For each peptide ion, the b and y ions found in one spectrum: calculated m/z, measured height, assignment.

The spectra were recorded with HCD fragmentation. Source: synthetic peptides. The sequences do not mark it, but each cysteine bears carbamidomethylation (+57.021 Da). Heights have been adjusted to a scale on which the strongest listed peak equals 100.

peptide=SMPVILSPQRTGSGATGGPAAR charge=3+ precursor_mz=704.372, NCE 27
175.119 1 y1
219.080 9 b2
315.172 1 y7++
316.133 5 b3
414.246 1 y4
415.201 9 b4
471.267 2 y5
528.285 13 b5
528.289 13 y6
579.802 2 y13++
629.337 6 y7
641.369 3 b6
643.832 1 y14++
692.358 60 y15++
700.374 2 y8
728.401 2 b7
735.874 100 y16++
757.395 3 y9
792.414 93 b16++
792.416 93 y17++
844.427 1 y10
848.958 84 y18++
898.492 16 y19++
947.019 52 y20++
1002.496 2 y12

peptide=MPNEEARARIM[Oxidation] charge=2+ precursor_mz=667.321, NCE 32
166.053 36 y1
229.101 8 b2
279.137 10 y2
343.143 13 b3
367.211 14 y6++
431.732 13 y7++
472.186 13 b4
496.253 7 y8++
506.276 12 y4
528.256 100 b9++
553.275 10 y9++
584.798 40 b10++
601.229 17 b5
601.801 24 y10++
733.414 7 y6

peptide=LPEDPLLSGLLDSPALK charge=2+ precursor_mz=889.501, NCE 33
147.113 19 y1
211.144 47 b2
260.197 22 y2
331.234 4 y3
340.187 15 b3
428.287 45 y4
455.214 88 b4
515.319 63 y5
552.266 26 b5
630.346 22 y6
662.398 19 y13++
665.350 40 b6
719.911 4 y14++
743.430 23 y7
778.435 16 b7
832.959 49 y16++
856.514 10 y8
865.467 4 b8
913.535 46 y9
922.488 11 b9
1000.567 100 y10
1035.572 10 b10
1113.651 46 y11
1148.656 3 b11
1226.735 16 y12
1263.683 8 b12
1323.788 99 y13
1350.715 3 b13
1438.815 22 y14
1518.805 4 b15
1567.858 15 y15
1664.911 3 y16

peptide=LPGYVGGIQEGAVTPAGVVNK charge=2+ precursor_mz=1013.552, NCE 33
147.113 9 y1
211.144 11 b2
261.156 41 y2
268.166 17 b3
360.224 40 y3
431.229 26 b4
459.293 6 y4
516.314 19 y5
530.297 16 b5
644.340 26 b7
684.404 100 y7
757.424 13 b8
785.452 41 y8
884.520 11 y9
885.483 12 b9
908.484 2 y19++
955.557 6 y10
957.010 9 y20++
1012.579 22 y11
1014.525 31 b10
1071.547 5 b11
1141.621 13 y12
1142.584 14 b12
1241.652 9 b13
1269.680 12 y13
1342.700 10 b14
1382.764 4 y14
1439.785 6 y15
1496.807 25 y16
1595.875 7 y17
1815.960 2 y19

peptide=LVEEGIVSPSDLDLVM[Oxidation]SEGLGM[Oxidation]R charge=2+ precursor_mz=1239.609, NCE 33
175.119 19 y1
213.160 60 b2
322.154 6 y2
342.202 39 b3
379.176 22 y3
471.245 16 b4
492.260 7 y4
528.266 100 b5
549.281 38 y5
641.350 59 b6
678.324 12 y6
740.419 16 b7
765.356 24 y7
826.387 8 y15++
912.391 34 y8
1011.460 15 y9
1124.544 19 y10
1239.647 80 b12
1352.655 10 y12
1651.767 32 y15
1738.799 30 y16
1837.867 10 y17

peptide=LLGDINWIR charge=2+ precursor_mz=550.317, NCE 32
175.119 9 y1
227.175 23 b2
284.197 3 b3
288.203 3 y2
399.224 4 b4
474.282 3 y3
493.775 4 y8++
588.325 12 y4
701.409 16 y5
816.436 7 y6
873.458 100 y7
986.542 15 y8

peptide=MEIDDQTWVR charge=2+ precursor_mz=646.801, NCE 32
175.119 44 y1
261.090 100 b2
274.187 14 y2
374.174 3 b3
460.267 13 y3
489.201 2 b4
561.314 21 y4
689.373 38 y5
804.400 44 y6
919.427 97 y7
1032.511 99 y8
1161.553 20 y9